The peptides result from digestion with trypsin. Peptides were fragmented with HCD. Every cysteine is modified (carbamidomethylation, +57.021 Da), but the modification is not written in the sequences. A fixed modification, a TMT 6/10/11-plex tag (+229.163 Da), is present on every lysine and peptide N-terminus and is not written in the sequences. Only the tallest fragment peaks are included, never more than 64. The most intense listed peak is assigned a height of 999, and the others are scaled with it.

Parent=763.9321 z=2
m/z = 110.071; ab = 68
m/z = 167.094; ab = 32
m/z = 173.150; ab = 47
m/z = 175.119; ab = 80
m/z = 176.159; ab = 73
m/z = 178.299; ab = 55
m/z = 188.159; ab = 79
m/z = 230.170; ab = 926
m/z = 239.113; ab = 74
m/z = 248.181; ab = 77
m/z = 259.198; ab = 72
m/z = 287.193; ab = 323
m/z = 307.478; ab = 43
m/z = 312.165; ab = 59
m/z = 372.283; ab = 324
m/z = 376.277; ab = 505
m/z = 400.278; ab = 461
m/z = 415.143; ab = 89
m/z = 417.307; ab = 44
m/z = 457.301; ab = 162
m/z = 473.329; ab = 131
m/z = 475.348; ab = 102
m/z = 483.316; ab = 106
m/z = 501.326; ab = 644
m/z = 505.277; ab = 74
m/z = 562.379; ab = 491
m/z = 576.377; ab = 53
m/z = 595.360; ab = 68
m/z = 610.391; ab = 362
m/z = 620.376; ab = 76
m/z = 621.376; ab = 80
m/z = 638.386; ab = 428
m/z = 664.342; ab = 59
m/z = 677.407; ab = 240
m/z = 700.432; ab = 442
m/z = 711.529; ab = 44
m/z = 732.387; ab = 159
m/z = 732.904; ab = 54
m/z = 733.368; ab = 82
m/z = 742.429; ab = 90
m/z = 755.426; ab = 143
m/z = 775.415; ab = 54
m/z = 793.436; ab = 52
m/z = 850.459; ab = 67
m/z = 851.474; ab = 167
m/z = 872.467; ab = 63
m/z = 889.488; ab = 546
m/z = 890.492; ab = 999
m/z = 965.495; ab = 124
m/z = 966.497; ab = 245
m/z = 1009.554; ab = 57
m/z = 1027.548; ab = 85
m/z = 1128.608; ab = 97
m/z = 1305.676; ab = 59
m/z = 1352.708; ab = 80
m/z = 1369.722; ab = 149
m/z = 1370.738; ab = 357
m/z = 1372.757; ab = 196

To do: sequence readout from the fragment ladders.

Charge 2+ and m/z 763.9321 put the neutral mass of the precursor at 1525.850 Da.

From the C-terminus, the y series, with water plus one proton (19.018) as its origin:
y1 376.277: +357.259 = K(+229.16)
y2 475.348: +99.071 = V
y3 562.379: +87.031 = S
y4 677.407: +115.028 = D
y6 889.488: +212.081 = a gap, perhaps D + P
What remains between the final y ion and the whole peptide (MH+)? 637.37 = an unread stretch

From the N-terminus, the b series, with one proton (1.007) as its origin:
b1 287.193: +286.186 = G with the terminal +229.16
b2 400.278: +113.085 = L/I
b3 501.326: +101.048 = T
b4 638.386: +137.060 = H
b6 850.459: +212.073 = a gap, perhaps D + P
b7 965.495: +115.036 = D
Difference between MH+ less water and the last b ion: 543.35 = a gap, perhaps K(+229.16) + W

Putting the steps together: GLTH<gap 212.073>DSVK. This is not a full sequence. L stands for leucine or isoleucine, which have the same mass.

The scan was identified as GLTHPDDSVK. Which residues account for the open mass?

The gap of 212.073 is PD, calculated 212.080.
Calculated mass 1525.851 Da; observed 1525.850 Da.

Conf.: 0.99
Peak identities: 376.277 = y_1; 475.348 = y_2; 562.379 = y_3; 677.407 = y_4; 889.488 = y_6; 287.193 = b_1; 400.278 = b_2; 501.326 = b_3; 638.386 = b_4; 850.459 = b_6; 965.495 = b_7; 775.415 = y_5-17; 872.467 = y_6-17; 483.316 = b_3-18; 620.376 = b_4-18; 259.198 = a_1; 372.283 = a_2; 473.329 = a_3; 610.391 = a_4; 755.426 = prec-17(2+); 239.113 = int. TH; 110.071 = immonium H; 230.170 = tag ion